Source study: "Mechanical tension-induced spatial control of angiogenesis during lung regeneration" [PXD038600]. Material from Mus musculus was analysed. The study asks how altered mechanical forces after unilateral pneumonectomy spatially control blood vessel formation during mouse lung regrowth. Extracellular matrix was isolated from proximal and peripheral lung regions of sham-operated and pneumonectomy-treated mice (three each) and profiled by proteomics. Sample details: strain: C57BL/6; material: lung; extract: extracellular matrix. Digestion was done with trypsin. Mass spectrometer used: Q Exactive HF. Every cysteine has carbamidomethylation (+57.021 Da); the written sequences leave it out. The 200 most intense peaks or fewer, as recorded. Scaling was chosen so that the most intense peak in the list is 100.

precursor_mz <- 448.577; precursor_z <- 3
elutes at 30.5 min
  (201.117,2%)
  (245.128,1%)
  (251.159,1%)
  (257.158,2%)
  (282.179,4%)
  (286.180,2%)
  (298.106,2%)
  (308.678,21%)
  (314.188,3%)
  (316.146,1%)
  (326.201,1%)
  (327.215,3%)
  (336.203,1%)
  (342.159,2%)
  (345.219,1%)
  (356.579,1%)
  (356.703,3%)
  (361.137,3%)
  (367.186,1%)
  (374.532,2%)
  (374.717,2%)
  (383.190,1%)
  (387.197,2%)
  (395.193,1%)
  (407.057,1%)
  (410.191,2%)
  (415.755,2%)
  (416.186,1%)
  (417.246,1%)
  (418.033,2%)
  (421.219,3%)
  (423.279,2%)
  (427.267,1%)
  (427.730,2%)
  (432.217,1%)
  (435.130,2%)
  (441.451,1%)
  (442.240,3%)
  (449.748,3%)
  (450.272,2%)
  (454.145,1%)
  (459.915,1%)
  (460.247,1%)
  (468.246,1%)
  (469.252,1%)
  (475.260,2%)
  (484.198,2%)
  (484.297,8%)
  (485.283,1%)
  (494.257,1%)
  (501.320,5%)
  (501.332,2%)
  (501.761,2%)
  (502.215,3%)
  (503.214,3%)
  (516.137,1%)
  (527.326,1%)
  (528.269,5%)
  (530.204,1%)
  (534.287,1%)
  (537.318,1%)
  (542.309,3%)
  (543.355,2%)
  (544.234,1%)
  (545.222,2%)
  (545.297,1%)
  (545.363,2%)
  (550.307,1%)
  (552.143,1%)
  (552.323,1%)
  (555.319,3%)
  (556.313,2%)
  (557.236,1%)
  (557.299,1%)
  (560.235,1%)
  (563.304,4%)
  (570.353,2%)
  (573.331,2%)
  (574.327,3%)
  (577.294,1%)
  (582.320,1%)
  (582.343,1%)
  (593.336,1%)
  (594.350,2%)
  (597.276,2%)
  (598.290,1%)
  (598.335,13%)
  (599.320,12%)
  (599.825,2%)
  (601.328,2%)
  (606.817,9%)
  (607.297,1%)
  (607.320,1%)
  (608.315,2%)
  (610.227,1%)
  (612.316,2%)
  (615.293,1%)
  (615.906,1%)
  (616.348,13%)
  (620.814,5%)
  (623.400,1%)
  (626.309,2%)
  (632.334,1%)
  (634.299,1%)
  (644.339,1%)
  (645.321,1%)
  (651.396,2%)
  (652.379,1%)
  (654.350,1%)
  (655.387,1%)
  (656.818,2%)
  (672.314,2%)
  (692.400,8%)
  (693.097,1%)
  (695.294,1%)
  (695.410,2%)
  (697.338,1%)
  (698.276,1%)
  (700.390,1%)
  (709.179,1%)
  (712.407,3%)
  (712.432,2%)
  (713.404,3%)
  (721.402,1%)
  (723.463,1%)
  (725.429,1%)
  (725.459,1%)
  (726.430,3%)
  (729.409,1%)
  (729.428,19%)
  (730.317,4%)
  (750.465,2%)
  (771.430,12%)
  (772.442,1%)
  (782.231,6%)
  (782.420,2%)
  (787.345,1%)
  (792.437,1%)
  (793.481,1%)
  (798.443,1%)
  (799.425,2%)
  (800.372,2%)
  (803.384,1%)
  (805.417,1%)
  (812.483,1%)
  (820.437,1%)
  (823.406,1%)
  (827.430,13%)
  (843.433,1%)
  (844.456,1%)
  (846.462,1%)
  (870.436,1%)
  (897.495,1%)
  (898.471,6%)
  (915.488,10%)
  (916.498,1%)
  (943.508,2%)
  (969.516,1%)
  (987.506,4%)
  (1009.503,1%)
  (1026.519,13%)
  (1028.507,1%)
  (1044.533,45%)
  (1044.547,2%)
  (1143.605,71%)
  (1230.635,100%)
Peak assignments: 417.246 [y4], 545.297 [y5 +Q], 616.348 [y6 +A], 308.678 [y6²⁺], 729.428 [y7 +L], 915.488 [y8 +W], 615.293 [b4], 799.425 [b6 +LA], 528.269 [b8²⁺ +QQ], 599.320 [b10²⁺ +AA], 712.407 [y7-NH3], 356.703 [y7-NH3²⁺], 898.471 [y8-NH3], 582.320 [y10-NH3²⁺], 598.290 [b4-NH3], 771.430 [a6], 599.825 [b10²⁺ M+1], 916.498 [y8 M+1]
Candidate sequences: {"YKHWLAQQAAK": 0.95}
Modified residues: none; Molecular formula: C63H94N18O15; Calculated monoisotopic mass: 1342.7146 Da; Bonds covered: 7 of 10; From protein: Large ribosomal subunit protein bL9m (Mrpl9, Q99N94); Protein positions: 245-255; Taxon: Mus musculus; Neutral mass: 1342.709 Da